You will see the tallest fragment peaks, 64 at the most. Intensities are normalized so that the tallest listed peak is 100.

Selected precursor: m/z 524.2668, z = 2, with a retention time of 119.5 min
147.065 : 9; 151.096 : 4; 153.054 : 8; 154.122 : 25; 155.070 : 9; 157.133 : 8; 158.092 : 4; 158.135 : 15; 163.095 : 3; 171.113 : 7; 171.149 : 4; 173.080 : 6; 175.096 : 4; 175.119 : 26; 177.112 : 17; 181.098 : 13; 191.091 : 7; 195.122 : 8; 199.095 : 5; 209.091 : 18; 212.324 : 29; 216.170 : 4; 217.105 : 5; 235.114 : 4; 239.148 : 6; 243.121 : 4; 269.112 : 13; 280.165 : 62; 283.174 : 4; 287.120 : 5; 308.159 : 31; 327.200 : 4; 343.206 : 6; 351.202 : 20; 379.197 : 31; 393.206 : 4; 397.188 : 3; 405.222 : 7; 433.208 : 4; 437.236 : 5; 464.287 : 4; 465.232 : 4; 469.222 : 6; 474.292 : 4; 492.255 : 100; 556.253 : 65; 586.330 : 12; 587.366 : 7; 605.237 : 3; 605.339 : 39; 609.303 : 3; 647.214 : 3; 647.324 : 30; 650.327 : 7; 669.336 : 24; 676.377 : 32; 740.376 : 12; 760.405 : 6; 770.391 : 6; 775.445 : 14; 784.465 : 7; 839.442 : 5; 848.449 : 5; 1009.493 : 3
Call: (pyro)-QPVAISFM(ox)R
Est. probability: 99%
Lower-ranked matches: nothing close
PTMs: cyclisation to pyroglutamate on the N-terminus and oxidation on M8 | Precursor error: -2.7 ppm | Share of listed intensity explained: 60% | Bonds covered: 6 of 8 | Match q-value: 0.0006 | Source protein: Purple acid phosphatase (CHLRE_11g468500v5, A0A2K3D861) | Position in protein: 177-185 | Taxon: Chlamydomonas reinhardtii
Explained peaks:
m/z 175.12: y1 +R
m/z 469.22: y3 +FM(ox)
m/z 556.25: y4 +S
m/z 669.34: y5 +I
m/z 740.38: y6 +A
m/z 839.44: y7 +V
m/z 209.09: b2 +(pyro)-QP
m/z 308.16: b3 +V
m/z 379.20: b4 +A
m/z 158.09: y1-17
m/z 405.22: y3-64
m/z 492.26: y4-64
m/z 605.34: y5-64
m/z 676.38: y6-64
m/z 775.45: y7-64
m/z 181.10: a2
m/z 280.17: a3
m/z 351.20: a4

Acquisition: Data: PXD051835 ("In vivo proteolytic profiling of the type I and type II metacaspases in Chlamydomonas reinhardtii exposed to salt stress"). Organism of origin: Chlamydomonas reinhardtii. Cell lysis, protein N-termini and lysines butyrylated with light (wild type) or heavy 13C4 (mutant) NHS-butyrate, 1:1 mixing, ArgC-like trypsin digestion, SCX N-terminal peptide enrichment, methionine oxidation; nanoLC C18, Q Exactive HF DDA top-8. Recorded for this sample: material: cells; extract: N-terminal peptides enriched by strong cation exchange; mix: wild type (light label) and metacaspase mutant (heavy label). Proteolysis: trypsin. Fragmentation was carried out by HCD, with Q Exactive HF as the instrument.